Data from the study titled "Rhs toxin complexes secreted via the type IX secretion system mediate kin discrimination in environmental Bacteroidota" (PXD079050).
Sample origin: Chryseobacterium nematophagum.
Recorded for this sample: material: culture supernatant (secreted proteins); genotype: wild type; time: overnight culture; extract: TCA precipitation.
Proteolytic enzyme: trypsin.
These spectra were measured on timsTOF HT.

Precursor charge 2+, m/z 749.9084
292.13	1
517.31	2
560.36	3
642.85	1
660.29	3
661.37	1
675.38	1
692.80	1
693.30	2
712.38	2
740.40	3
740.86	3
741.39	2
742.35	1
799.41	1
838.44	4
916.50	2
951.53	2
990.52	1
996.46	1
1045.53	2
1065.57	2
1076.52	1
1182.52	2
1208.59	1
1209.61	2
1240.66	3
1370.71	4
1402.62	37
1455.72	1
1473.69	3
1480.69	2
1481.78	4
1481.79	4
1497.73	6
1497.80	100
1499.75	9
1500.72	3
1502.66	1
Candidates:
1) KSAFNIYDLSGKR - 90%
Elemental formula: C67H107N19O20
Monoisotopic mass: 1497.7940 Da
Intensity explained: 8%
Backbone bonds with an ion: 6 of 12
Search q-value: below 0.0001
Protein match: T9SS C-terminal target domain-containing protein (D1632_02840, A0A3M7LHX8)
Protein positions: 655-667
Observed mass: 1497.802 Da
What each peak is: 838.44 = y7, 1370.71 = y12, 560.36 = y5, 1065.57 = y9, 741.39 = precursor-17^2, 951.53 = y8, 661.37 = b6, 675.38 = y6